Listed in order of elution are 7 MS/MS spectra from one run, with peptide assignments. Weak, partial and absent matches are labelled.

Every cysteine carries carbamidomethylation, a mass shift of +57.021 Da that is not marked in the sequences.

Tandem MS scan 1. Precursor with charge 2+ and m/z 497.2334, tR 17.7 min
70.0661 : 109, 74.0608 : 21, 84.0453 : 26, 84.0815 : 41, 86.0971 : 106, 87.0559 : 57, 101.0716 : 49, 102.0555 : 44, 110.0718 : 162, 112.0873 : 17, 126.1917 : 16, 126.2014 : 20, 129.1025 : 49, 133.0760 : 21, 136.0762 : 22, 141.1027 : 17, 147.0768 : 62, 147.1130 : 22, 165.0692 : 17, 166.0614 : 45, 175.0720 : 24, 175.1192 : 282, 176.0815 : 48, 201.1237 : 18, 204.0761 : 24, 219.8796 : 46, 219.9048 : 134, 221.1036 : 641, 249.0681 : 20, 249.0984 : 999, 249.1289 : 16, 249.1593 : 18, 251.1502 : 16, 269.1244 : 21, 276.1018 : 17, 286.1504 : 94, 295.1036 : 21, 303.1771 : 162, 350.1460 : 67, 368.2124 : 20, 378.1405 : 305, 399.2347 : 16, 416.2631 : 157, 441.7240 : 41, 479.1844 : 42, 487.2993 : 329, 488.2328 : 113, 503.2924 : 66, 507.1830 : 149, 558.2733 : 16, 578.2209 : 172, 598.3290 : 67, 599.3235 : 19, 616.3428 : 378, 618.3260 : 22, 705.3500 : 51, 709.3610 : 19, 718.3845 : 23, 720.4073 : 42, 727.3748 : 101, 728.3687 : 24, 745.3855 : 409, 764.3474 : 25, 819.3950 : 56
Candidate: SSNSDTNIR (likely)
Identified fragments:
immonium T	74.0608
immonium L/I	86.0971
immonium N	87.0559
immonium R-NH3	112.0873
a(2)	147.0768
b(2)	175.0720
y(1)	175.1192
precursor-H2O++	488.2328
y(4)	503.2924
y(5)	618.3260
y(6)	705.3500
y(7)	819.3950

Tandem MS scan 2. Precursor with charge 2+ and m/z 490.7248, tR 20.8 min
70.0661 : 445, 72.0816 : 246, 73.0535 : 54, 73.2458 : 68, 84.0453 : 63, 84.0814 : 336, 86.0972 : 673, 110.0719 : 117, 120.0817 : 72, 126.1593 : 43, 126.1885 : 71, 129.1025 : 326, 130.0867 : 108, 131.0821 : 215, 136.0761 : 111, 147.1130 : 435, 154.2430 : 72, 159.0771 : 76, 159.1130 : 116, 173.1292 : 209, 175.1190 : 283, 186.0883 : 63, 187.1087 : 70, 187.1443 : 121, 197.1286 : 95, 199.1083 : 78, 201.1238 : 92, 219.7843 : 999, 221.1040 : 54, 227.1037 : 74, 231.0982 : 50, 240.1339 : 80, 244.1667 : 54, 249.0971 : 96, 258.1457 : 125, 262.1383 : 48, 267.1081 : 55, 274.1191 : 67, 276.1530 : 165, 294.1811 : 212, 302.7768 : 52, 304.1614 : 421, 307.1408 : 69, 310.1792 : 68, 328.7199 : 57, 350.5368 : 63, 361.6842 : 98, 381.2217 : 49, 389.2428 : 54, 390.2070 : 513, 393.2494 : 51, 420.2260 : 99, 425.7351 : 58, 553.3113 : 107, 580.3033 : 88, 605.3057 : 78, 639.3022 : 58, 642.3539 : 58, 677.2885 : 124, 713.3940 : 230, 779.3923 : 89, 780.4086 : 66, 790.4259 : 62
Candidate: no peptide assigned

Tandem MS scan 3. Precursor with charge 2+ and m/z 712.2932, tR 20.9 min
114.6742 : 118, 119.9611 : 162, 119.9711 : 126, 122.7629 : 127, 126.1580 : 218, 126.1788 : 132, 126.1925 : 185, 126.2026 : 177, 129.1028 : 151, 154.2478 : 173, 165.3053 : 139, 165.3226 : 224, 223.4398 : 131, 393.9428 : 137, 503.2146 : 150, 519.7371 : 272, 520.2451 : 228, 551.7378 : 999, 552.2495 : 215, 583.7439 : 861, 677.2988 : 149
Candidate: no peptide assigned

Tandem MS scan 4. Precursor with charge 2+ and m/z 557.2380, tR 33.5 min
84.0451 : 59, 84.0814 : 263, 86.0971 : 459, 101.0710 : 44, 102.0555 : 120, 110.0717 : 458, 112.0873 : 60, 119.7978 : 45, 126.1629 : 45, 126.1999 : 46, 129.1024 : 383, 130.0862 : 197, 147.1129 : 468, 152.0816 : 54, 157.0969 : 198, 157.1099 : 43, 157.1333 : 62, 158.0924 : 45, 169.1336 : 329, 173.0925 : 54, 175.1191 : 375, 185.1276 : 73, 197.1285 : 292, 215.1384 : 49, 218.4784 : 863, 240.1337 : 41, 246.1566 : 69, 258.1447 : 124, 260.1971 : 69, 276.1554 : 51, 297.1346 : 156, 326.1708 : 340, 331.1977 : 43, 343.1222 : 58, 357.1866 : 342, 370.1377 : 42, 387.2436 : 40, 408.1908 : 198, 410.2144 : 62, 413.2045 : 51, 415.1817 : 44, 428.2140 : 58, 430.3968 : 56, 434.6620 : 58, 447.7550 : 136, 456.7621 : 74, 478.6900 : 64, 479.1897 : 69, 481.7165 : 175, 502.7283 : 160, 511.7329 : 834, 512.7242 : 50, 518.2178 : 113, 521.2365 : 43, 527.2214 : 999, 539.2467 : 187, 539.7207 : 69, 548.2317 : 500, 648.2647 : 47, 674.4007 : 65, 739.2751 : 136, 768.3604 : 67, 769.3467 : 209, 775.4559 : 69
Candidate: none found

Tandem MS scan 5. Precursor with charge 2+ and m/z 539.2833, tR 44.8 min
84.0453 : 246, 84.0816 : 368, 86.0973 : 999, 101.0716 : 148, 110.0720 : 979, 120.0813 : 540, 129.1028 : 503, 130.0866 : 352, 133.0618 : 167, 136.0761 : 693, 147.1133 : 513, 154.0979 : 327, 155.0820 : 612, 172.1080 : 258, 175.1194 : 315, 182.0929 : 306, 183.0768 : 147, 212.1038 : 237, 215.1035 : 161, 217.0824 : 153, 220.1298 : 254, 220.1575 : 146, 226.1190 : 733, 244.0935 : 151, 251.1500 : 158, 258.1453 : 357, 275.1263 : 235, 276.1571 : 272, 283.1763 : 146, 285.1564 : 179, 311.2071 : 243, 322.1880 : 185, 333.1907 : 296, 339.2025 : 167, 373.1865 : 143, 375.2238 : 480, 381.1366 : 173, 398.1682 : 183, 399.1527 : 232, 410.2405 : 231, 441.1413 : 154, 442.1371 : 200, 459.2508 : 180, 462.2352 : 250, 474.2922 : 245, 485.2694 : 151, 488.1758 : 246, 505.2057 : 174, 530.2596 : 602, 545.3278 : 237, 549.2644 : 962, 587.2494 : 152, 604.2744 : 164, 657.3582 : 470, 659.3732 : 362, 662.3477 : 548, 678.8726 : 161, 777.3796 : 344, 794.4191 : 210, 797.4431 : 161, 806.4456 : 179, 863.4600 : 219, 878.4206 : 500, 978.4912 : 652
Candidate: no peptide assigned

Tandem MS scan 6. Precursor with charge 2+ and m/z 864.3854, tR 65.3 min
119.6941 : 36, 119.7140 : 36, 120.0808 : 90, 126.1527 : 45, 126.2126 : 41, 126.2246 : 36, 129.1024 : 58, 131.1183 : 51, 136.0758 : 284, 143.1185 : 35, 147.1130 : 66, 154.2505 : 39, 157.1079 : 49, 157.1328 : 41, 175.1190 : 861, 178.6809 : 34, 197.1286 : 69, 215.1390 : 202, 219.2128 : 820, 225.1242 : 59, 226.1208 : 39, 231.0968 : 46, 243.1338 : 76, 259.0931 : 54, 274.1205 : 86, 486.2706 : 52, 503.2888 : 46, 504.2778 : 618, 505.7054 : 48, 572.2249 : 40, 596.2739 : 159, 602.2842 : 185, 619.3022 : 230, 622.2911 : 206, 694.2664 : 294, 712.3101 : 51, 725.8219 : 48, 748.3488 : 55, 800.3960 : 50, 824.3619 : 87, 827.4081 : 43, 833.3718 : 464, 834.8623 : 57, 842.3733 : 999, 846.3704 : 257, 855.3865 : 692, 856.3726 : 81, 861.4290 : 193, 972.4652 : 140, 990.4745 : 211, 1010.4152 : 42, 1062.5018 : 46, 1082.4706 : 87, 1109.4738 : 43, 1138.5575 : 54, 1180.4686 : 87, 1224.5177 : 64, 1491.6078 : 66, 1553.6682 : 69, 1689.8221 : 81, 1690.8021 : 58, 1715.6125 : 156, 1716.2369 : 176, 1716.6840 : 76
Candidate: none found

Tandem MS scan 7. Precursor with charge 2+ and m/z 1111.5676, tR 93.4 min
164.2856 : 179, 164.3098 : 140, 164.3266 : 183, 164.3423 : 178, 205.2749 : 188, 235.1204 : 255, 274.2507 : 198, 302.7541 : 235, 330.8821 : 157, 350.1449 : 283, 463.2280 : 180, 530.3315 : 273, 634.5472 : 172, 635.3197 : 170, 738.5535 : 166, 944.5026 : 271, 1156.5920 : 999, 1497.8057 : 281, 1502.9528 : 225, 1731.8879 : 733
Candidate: (ac)-SDFVPHDLIPDLWDEILR (likely)
Identified fragments:
int(PHD)	350.1449
int(PHDL)	463.2280
y(4)	530.3315
y(7)	944.5026
y(9)	1156.5920
y(12)	1497.8057
y(14)	1731.8879

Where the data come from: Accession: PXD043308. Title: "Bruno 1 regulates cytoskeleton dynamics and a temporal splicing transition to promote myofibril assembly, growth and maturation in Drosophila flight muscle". Taxonomy: Drosophila melanogaster. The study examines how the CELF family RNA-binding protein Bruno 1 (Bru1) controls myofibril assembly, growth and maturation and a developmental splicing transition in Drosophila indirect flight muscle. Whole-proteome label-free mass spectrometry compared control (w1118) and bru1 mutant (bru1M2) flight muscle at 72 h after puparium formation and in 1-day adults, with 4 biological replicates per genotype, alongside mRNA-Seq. Sample details: material: flight muscle. Enzyme: trypsin. MS2 spectra: HCD, acquired on Q Exactive HF.